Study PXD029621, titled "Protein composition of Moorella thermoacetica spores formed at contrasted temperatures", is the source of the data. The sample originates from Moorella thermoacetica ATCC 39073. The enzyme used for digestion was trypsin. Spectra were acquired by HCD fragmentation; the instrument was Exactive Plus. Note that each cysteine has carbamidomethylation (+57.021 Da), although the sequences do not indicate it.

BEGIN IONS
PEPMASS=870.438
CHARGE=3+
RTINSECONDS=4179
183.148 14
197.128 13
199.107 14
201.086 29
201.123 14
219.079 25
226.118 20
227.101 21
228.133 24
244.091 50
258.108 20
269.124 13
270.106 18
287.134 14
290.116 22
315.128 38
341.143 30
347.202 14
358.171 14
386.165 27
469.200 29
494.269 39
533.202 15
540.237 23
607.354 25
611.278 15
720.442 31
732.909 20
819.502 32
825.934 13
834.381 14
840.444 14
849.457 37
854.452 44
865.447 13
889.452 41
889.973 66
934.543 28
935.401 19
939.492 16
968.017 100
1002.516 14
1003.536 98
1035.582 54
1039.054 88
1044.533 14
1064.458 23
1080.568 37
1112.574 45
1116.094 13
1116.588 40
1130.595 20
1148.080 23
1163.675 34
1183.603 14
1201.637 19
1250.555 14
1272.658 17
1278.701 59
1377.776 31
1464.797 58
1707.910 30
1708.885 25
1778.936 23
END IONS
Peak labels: 968.017 -> y18^2, 1003.536 -> y19^2, 1039.054 -> y20^2, 889.973 -> y16^2, 1278.701 -> y11, 1464.797 -> y13, 1035.582 -> y9, 244.091 -> b3, 1112.574 -> y21^2, 854.452 -> y15^2, 494.269 -> y4, 315.128 -> b4, 1080.568 -> y21-64^2, 1163.675 -> y10, 819.502 -> y7, 1377.776 -> y12, 720.442 -> y6, 1707.910 -> y15, 469.200 -> b6-64, 201.086 -> EA internal, 934.543 -> y8, 386.165 -> b5, 219.079 -> AM[Oxidation] internal, 607.354 -> y5, 228.133 -> AGV internal, 1778.936 -> y16, 1148.080 -> y22^2, 540.237 -> b7-64, 290.116 -> AAM[Oxidation] internal, 258.108 -> GEA internal, 732.909 -> y13^2, 939.492 -> y17^2, 533.202 -> b6, 611.278 -> b8-64, 358.171 -> a5, 347.202 -> y3, 287.134 -> a4, 1183.603 -> y23^2, 825.934 -> y14^2, 1116.094 -> y22-64^2
Possible peptides:
#1 GGEAAM[Oxidation]AAGVAGWSVDKTDVLIFATR [near certain]
Elemental formula: C114H181N31O37S | Share of listed intensity explained: 74% | Bond coverage: 21 of 25 | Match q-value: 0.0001 | Measured neutral mass: 2608.292 Da | Stretches of unproven order: G1-E3, A24-R26